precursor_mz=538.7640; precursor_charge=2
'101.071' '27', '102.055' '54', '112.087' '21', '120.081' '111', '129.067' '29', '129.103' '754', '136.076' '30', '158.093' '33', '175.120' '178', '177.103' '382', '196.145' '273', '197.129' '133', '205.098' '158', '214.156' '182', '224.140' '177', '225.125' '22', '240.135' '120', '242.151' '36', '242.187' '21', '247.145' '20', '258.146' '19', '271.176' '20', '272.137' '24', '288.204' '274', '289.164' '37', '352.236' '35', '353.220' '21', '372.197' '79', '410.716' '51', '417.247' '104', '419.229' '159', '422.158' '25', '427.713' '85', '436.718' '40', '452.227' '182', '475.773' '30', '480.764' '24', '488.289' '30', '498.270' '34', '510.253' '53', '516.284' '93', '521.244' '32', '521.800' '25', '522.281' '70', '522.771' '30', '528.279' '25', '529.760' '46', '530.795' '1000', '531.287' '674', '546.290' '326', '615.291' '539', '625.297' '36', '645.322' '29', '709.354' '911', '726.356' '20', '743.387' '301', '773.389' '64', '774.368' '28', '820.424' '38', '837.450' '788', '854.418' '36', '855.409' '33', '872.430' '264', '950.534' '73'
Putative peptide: GFEKYYNR 99%
Formula: C50H69N13O14
Theoretical neutral mass: 1075.5087 Da
Precursor mass error: +4.4 ppm
Backbone bonds with an ion: 7 of 7
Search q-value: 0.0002
Order taken from the database: none
Assigned peaks: E immonium = 102.06; R-NH3 immonium = 112.09; F immonium = 120.08; Y immonium = 136.08; y1-NH3 = 158.09; y1 = 175.12; a2 = 177.10; b2 = 205.10; y2-NH3 = 272.14; y2 = 289.16; y5^2 = 372.20; y6-H2O^2 = 427.71; y6^2 = 436.72; y3 = 452.23; y7^2 = 510.25; prec-H2O^2 = 529.76; y4 = 615.29; b5 = 625.30; y5-NH3 = 726.36; y5 = 743.39; y6-H2O = 854.42; y6-NH3 = 855.41; y6 = 872.43

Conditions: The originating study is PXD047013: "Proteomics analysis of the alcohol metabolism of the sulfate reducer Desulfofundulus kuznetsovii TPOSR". Source species: Desulfofundulus sp. TPOSR. Cell pellets sonicated in Tris-HCl, reduced (DTT), denatured (urea), alkylated (acrylamide), protein aggregation capture on magnetic beads, trypsin digestion, C8 cleanup; nanoLC C18 50 min gradient, Orbitrap Exploris 480 MS/MS, label-free quantification. Sample details: strain: TPOSR (DSM 110707); genome: GCF_011393055.1; material: cells; treatment: lactate (20 mM) as electron donor; time: mid-exponential phase. The protease here was trypsin. Spectra were recorded on Orbitrap Exploris 480 using HCD fragmentation.